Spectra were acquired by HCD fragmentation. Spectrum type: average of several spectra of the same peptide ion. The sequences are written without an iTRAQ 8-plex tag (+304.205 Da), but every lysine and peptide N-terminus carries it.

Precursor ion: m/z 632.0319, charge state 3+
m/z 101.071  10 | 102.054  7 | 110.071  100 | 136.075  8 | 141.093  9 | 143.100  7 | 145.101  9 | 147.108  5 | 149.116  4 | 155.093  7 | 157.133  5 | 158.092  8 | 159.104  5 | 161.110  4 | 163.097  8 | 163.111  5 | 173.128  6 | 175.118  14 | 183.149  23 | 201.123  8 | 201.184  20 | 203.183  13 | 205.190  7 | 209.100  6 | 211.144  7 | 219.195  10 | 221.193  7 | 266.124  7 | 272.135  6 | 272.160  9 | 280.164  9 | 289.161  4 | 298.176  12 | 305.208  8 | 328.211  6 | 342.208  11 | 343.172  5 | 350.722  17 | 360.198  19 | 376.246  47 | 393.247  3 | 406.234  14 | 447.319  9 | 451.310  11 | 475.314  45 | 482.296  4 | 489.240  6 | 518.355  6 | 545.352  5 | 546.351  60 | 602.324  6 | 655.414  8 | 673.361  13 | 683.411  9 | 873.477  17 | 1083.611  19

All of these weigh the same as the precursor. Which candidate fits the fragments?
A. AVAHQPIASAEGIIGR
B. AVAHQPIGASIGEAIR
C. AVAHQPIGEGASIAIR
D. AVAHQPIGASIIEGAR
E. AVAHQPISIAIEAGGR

E (AVAHQPISIAIEAGGR).

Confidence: very strong, 99%
Peak annotations: y1 (175.118), y3 (289.161), y4 (360.198), y5 (489.240), y6 (602.324), y7 (673.361), y9 (873.477), y11 (1083.611), b1 (376.246), b2 (475.314), b3 (546.351), b4 (683.411), b4 2+ (342.208), b5 2+ (406.234), y1-NH3 (158.092), y3-NH3 (272.135), y4-NH3 (343.172), a2 (447.319), a3 (518.355), a4 (655.414), internal IS-CO (173.128), internal PI-CO (183.149), internal IS (201.123), internal AH (209.100), internal PI (211.144), internal HQ (266.124), internal SIA (272.160), internal PIS-H2O (280.164), internal PIS (298.176), internal PISIA (482.296), imm. Q (101.071), imm. E (102.054), imm. H (110.071), intact tag (305.208)